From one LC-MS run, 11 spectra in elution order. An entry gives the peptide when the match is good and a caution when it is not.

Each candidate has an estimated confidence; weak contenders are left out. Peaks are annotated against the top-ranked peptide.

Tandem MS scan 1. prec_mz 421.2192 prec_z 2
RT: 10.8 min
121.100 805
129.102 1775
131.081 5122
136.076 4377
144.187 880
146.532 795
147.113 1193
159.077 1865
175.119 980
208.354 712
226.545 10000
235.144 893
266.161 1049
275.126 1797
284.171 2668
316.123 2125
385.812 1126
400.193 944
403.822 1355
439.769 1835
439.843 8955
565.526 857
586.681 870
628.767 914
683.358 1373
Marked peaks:
ion	m/z
y1	147.113
y2	284.171
y5	683.358
b2	159.077
y1-H2O	129.102
y2-H2O	266.161
a2	131.081
imm Y	136.076
Possible sequences:
  SAYVHHK [0.90]
Bond coverage: 3 of 6; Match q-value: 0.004; Observed mass: 840.424 Da

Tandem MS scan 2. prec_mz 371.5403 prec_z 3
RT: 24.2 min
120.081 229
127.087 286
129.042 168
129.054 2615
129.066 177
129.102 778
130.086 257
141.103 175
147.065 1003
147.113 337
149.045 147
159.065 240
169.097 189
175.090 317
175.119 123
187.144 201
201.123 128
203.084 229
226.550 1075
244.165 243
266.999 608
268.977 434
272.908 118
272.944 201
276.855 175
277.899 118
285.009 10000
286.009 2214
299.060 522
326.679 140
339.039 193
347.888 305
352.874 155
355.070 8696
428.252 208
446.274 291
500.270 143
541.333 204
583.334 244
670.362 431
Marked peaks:
ion	m/z
y1	175.119
y4	446.274
y5	583.334
y6	670.362
y9 2+	500.270
y6-H2O 2+	326.679
a2	201.123
Possible sequences:
  LDTLSHTGLR [0.90]
Bond coverage: 5 of 9; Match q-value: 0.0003; From protein: assimilatory sulfite reductase (NADPH) (FOMPIDRAFT_1049163, S8E7B9); Observed mass: 1111.599 Da

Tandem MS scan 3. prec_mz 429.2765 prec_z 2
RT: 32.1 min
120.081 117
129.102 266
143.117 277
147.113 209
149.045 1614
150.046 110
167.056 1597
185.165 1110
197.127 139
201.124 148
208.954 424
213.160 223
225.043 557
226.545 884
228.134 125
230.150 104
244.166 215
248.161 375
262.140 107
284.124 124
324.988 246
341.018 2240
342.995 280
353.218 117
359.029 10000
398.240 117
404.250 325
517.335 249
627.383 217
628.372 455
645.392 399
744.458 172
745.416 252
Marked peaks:
ion	m/z
y1	147.113
y2	248.161
y4	404.250
y5	517.335
y6	645.392
y7	744.458
b2	213.160
y1-H2O	129.102
y2-H2O	230.150
y6-H2O	627.383
y6-NH3	628.372
a2	185.165
Possible sequences:
  LVQLGVTK [0.99]
Bond coverage: 6 of 7; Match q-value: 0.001; Observed mass: 856.538 Da

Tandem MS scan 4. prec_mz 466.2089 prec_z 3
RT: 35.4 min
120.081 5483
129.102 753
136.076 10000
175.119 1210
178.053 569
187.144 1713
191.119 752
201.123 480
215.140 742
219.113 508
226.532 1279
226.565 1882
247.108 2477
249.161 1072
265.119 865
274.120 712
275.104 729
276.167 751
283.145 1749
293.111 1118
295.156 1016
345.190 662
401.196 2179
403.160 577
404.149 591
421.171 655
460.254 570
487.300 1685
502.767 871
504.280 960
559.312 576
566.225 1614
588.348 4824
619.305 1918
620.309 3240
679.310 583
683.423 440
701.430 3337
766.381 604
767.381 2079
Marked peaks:
ion	m/z
y1	175.119
y4 2+	295.156
y6 2+	401.196
b2	219.113
a2	191.119
imm F	120.081
Possible sequences:
  FAFDDPDERER [0.99]
Bond coverage: 4 of 10; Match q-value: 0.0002; From protein: p-loop containing nucleoside triphosphate hydrolase protein (DAEQUDRAFT_669374, A0A165QKD1); Observed mass: 1395.605 Da

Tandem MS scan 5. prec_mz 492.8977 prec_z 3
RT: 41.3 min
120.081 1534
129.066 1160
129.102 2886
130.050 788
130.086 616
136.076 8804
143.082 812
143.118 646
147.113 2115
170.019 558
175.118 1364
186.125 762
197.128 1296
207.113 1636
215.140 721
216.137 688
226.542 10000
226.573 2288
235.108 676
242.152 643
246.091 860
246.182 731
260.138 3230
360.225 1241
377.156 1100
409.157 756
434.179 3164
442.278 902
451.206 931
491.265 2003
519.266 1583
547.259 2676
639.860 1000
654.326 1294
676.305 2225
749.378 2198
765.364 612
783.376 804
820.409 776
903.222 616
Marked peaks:
ion	m/z
y1	147.113
y2	246.182
y3	360.225
y4	491.265
y5	654.326
y6	783.376
y1-H2O	129.102
y1-NH3	130.086
y6-H2O	765.364
b4-H2O	377.156
b5-H2O	434.179
b6-H2O	547.259
b7-H2O	676.305
int. YMN	409.157
imm Y	136.076
Possible sequences:
  EGAHGIEEYMNVK [0.99]
Bond coverage: 6 of 12; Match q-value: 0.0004; From protein: Succinate-semialdehyde dehydrogenase (FOMPIDRAFT_1024502, S8FKC8); Observed mass: 1475.671 Da

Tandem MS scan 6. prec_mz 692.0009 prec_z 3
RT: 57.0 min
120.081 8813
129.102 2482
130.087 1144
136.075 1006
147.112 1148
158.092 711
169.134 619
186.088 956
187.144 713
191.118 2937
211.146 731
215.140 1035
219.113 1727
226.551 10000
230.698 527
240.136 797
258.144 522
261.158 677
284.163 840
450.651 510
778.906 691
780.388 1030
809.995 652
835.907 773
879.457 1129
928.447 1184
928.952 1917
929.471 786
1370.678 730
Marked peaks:
ion	m/z
y1	147.112
y7	780.388
y8	879.457
y12	1370.678
y15 2+	835.907
y17 2+	928.447
b2	219.113
y1-H2O	129.102
y1-NH3	130.087
y2-NH3	258.144
a2	191.118
int. AN-CO	158.092
int. AN	186.088
imm F	120.081
y17 2+ 13C	928.952
Possible sequences:
  FANADNASEFKVAFESAQK [0.90]
Bond coverage: 6 of 18; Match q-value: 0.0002; From protein: RanBD1 domain-containing protein (FOMPIDRAFT_1026500, S8F3M4); Observed mass: 2072.981 Da

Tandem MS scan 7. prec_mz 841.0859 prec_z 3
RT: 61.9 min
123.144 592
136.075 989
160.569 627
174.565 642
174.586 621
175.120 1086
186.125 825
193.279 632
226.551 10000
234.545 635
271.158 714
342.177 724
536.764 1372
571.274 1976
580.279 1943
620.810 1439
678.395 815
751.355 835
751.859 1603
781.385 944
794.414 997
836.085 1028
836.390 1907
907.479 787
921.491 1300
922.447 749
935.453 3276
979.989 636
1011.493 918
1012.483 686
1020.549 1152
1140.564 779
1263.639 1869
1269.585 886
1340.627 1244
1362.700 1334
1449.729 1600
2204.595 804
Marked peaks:
ion	m/z
y1	175.120
y5	678.395
y7	921.491
y8	1020.549
y10	1263.639
y11	1362.700
y12	1449.729
b8	836.390
b9	935.453
b10 2+	536.764
b11 2+	580.279
b14 2+	751.355
b17 2+	922.447
b11-H2O 2+	571.274
b12-H2O 2+	620.810
imm Y	136.075
Possible sequences:
  RSDAATAYVHSVQDVQDNLYLR [0.90]
Bond coverage: 9 of 21; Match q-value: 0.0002; From protein: Glucose-methanol-choline oxidoreductase N-terminal domain-containing protein (FOMPIDRAFT_1030775, S8FNA5); Observed mass: 2520.236 Da
Another precursor seems to contribute: NVQAEEMVEFSSGVR/2 at m/z 841.40, with b3 342.177, y7 781.385, y9 1011.493, y11 1269.585

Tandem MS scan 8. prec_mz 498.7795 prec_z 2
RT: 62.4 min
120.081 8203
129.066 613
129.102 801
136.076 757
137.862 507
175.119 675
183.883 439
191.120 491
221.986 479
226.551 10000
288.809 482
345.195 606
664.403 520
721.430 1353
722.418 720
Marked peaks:
ion	m/z
y6	664.403
y7	721.430
b2	129.066
y1-H2O	129.102
imm F	120.081
Possible sequences:
  GAFGSVFLAK [0.90]
Bond coverage: 3 of 9; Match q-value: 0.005; Observed mass: 995.544 Da

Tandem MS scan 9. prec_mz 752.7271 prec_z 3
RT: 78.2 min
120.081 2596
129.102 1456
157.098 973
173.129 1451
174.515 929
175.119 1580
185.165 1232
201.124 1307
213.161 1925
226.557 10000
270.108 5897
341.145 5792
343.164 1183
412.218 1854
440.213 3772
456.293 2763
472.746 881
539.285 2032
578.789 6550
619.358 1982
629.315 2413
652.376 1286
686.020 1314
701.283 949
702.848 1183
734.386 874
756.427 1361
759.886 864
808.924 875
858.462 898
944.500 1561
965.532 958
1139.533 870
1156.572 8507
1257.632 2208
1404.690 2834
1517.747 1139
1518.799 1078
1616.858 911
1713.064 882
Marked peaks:
ion	m/z
y1	175.119
y4	456.293
y5	619.358
y6	756.427
y8	944.500
y8 2+	472.746
y10	1156.572
y10 2+	578.789
y11	1257.632
y11 2+	629.315
y12	1404.690
y12 2+	702.848
y14	1616.858
y14 2+	808.924
y15 2+	858.462
y19 3+	686.020
b2	201.124
y10-NH3	1139.533
a2	173.129
int. VI-CO	185.165
int. VI	213.161
int. PGD	270.108
int. PGDA	341.145
int. GDAV	343.164
int. PGDAV	440.213
int. PGDAVV	539.285
imm F	120.081
Possible sequences:
  LSPGDAVVIFTPDSTHYPIAR [0.99]
Bond coverage: 11 of 20; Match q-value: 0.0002; From protein: NAD-binding protein (FOMPIDRAFT_148670, S8FSR0); Observed mass: 2255.159 Da

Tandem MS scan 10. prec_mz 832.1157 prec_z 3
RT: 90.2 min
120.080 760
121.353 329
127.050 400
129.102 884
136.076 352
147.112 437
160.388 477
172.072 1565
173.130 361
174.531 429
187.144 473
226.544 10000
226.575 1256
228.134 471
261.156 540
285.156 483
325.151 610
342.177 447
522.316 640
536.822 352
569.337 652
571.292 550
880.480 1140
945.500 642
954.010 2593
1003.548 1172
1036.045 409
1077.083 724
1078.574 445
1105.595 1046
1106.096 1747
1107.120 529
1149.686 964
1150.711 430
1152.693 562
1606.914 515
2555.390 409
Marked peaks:
ion	m/z
y1	147.112
y2	261.156
y9 2+	522.316
y16 2+	880.480
y17 2+	954.010
y18 2+	1003.548
y19 2+	1077.083
y20 2+	1105.595
b2	172.072
b3	285.156
b4	342.177
y1-H2O	129.102
y17-NH3 2+	945.500
b4-NH3	325.151
b6-NH3	571.292
imm F	120.080
y20 2+ 13C	1106.096
Possible sequences:
  GNIGFVFTSGDLKDIRDIITANK [0.90]
Bond coverage: 9 of 22; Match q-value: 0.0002; From protein: 60S acidic ribosomal protein P0 (DAEQUDRAFT_721688, A0A165TLM8); Observed mass: 2493.325 Da

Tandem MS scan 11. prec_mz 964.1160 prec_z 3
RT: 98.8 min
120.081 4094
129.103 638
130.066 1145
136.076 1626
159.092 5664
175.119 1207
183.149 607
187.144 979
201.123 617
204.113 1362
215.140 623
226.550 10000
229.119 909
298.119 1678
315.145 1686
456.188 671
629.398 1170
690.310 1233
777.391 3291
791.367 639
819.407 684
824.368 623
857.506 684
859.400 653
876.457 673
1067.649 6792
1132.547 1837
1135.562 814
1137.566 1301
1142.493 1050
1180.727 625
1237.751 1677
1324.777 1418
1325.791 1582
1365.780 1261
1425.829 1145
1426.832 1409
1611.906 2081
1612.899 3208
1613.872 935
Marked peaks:
ion	m/z
y6	690.310
y7	791.367
y10	1132.547
b2	215.140
y1-H2O	129.103
a2	187.144
imm F	120.081
imm W	159.092
Possible sequences:
  TLPEQFSADSTFTWFPLMTPEAMDK [0.60]
Observed mass: 2889.326 Da

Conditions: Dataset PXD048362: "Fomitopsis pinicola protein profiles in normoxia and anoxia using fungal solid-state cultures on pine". Species of origin: Fomitopsis pinicola. Shotgun proteomics compared the brown-rot fungus Fomitopsis pinicola grown in solid-state culture on pine wood under normoxia (air) and anoxia (nitrogen). The aim was to characterise the molecular changes, including wood-degrading enzymes, induced by each atmosphere. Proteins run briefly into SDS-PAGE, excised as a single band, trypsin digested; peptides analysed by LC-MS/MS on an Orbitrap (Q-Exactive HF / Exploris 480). Digestion was done with trypsin. Instrument | Orbitrap Exploris 480.